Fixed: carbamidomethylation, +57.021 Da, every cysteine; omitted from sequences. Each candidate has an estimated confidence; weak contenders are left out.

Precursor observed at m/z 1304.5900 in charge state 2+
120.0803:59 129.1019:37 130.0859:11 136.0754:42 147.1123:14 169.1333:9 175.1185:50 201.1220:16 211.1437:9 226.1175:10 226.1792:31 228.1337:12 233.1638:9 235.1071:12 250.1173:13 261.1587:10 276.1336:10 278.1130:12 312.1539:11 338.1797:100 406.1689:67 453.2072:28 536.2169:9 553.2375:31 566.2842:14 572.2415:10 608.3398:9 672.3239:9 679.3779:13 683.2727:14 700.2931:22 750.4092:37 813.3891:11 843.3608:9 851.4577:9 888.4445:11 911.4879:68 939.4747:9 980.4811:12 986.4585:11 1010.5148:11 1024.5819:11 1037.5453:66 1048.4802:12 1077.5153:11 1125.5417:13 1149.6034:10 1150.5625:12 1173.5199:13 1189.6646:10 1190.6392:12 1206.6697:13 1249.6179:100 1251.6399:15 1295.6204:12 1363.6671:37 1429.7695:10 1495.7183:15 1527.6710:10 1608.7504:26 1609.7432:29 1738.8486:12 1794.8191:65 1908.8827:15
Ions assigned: 175.1185 [y1]; 338.1797 [y2]; 453.2072 [y3]; 566.2842 [y4]; 679.3779 [y5]; 750.4092 [y6]; 1037.5453 [y9]; 1249.6179 [y11]; 1363.6671 [y12]; 1608.7504 [y14]; 1794.8191 [y16]; 278.1130 [b2]; 406.1689 [b3]; 553.2375 [b4]; 813.3891 [b6]; 536.2169 [b4-NH3]; 683.2727 [b5-NH3]; 250.1173 [a2]; 233.1638 [internal FI-CO]; 261.1587 [internal FI]; 276.1336 [internal QF]; 120.0803 [immonium F]; 136.0754 [immonium Y]; 1609.7432 [y14 13C]
Match: NYQFFIGENMNPDGMVALLDYR at M+1
Match probability: 45%
Alternative assignments: NYQFFIGEN(+0.98)MNPDGMVALLDYR [40%]
Precursor neutral mass: 2607.165 Da (M+1 peak)

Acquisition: The sample was sourced from Homo sapiens. Recorded for this sample: run type: fraction series; strain: HEK293; material: cells; dose: 1 mg peptide; fraction: 01. The peptides result from digestion with trypsin. Ion dissociation was performed by HCD.